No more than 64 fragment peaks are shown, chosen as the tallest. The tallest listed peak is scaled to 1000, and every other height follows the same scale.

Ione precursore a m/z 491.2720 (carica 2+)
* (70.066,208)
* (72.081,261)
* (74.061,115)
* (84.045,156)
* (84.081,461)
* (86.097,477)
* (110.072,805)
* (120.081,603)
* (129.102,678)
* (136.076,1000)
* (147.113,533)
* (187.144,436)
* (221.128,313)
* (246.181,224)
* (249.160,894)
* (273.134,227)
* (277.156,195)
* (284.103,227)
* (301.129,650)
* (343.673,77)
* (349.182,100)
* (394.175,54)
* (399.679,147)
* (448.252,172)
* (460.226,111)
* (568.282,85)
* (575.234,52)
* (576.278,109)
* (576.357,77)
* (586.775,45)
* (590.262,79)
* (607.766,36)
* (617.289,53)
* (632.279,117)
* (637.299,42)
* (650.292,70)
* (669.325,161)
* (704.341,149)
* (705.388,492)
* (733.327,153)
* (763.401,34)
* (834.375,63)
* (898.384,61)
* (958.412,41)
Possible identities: {"YIEKVSSR": "probable, 95%"}
Modifications: none
Formula: C43H72N12O14
Matched intensity: 39%
Cleavages seen: 4 of 7
Measured neutral mass: 980.529 Da
Residues whose order the peaks leave open: Y1-I2, S6-R8
What each peak is: immonium V 72.081, immonium E-H2O 84.045, immonium K-NH3 84.081, immonium L/I 86.097, immonium Y 136.076, a2 249.160, b2 277.156, y3 349.182, y4 448.252, y5 576.357, y6 705.388

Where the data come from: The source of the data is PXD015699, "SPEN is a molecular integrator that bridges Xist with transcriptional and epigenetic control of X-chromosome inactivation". The sample is from Mus musculus. Recorded for this sample: material: nuclear extract; extract: GFP-trap immunoprecipitate. Digestion was done with trypsin. Setup: Q Exactive HF-X, HCD.